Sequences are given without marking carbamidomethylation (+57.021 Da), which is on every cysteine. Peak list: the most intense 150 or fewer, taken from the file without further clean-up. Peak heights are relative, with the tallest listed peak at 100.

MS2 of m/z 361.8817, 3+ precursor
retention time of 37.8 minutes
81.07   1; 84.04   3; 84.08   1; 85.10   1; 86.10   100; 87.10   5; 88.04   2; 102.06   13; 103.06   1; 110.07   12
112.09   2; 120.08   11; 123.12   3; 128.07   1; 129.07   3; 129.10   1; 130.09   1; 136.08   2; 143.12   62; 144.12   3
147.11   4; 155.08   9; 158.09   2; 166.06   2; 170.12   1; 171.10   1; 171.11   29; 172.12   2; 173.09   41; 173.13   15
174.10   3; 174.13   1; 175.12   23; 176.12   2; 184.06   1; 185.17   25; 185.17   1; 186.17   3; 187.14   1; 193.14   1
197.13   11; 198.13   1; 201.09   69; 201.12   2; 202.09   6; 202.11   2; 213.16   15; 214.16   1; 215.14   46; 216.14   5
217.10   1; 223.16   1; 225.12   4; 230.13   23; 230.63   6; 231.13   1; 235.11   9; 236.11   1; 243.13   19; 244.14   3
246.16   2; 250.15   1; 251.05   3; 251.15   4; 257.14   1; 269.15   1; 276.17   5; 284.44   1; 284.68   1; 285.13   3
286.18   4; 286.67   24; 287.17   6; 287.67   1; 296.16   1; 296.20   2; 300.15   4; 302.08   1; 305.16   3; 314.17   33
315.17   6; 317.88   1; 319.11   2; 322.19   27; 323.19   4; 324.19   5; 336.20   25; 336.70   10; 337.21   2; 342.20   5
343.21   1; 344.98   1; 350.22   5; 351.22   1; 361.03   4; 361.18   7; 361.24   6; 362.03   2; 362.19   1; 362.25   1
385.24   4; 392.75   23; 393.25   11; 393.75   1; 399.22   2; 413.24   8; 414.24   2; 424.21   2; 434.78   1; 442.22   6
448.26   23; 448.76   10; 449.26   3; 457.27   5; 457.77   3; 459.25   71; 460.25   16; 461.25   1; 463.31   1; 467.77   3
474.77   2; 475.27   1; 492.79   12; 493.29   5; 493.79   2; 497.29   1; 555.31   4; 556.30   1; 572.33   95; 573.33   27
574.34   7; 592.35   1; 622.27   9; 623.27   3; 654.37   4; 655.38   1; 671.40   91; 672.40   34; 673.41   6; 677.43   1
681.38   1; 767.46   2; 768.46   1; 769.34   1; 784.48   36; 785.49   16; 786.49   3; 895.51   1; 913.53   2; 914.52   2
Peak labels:
175.12,y1 +R
322.19,y2 +F
459.25,y3 +H
230.13,y3^2
572.33,y4 +I
286.67,y4^2
671.40,y5 +V
336.20,y5^2
784.48,y6 +I
392.75,y6^2
913.53,y7 +E
457.27,y7^2
492.79,y8^2 +A
171.11,b2 +VA
300.15,b3 +E
413.24,b4 +I
158.09,y1-NH3
305.16,y2-NH3
442.22,y3-NH3
555.31,y4-NH3
654.37,y5-NH3
767.46,y6-NH3
895.51,y7-H2O
448.26,y7-H2O^2
143.12,a2
385.24,a4
173.09,internal AE-CO
185.17,internal IV-CO
201.09,internal AE
213.16,internal IV
215.14,internal EI-CO
223.16,internal IH-CO
225.12,internal EI-H2O
243.13,internal EI
251.15,internal IH
257.14,internal HF-CO
285.13,internal HF
296.16,internal AEI-H2O
314.17,internal AEI
324.19,internal EIV-H2O
342.20,internal EIV
350.22,internal VIH
463.31,internal IVIH
497.29,internal VIHF
84.04,immonium E-H2O
86.10,immonium L/I
102.06,immonium E
110.07,immonium H
112.09,immonium R-NH3
120.08,immonium F
87.10,immonium L/I 13C
103.06,immonium E 13C
144.12,a2 13C
172.12,b2 13C
174.10,internal AE-CO 13C
176.12,y1 13C
186.17,internal IV-CO 13C
202.09,internal AE 13C
214.16,internal IV 13C
216.14,internal EI-CO 13C
230.63,y3^2 13C
231.13,y3^2 13C2
244.14,internal EI 13C
287.17,y4^2 13C
287.67,y4^2 13C2
315.17,internal AEI 13C
323.19,y2 13C
336.70,y5^2 13C
337.21,y5^2 13C2
343.21,internal EIV 13C
351.22,internal VIH 13C
393.25,y6^2 13C
393.75,y6^2 13C2
414.24,b4 13C
448.76,y7-H2O^2 13C
449.26,y7-H2O^2 13C2
457.77,y7^2 13C
460.25,y3 13C
461.25,y3 13C2
493.29,y8^2 13C
493.79,y8^2 13C2
556.30,y4-NH3 13C
573.33,y4 13C
574.34,y4 13C2
672.40,y5 13C
673.41,y5 13C2
768.46,y6-NH3 13C
785.49,y6 13C
786.49,y6 13C2
914.52,y7 13C
Suggested sequence: VAEIVIHFR, almost certain
Mods: none
Elemental formula: C51H82N14O12
Intensity explained: 90%
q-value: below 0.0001
Protein match: Glucose-6-phosphate 1-dehydrogenase (zwf3, Q0JY26)
Position in protein: 342-350

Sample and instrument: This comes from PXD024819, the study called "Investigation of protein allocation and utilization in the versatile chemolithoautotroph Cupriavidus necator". Material from Cupriavidus necator H16 was analysed. Sample conditions: strain: H16 (DSM 428); genome: GCA_000009285.2; material: whole cells; setting: chemostat steady state; medium: minimal medium, ammonium limitation (fructose carbon source); dilution rate: 0.25 per hour. The protease here was trypsin. Mass spectrometer Q Exactive HF, fragmentation HCD.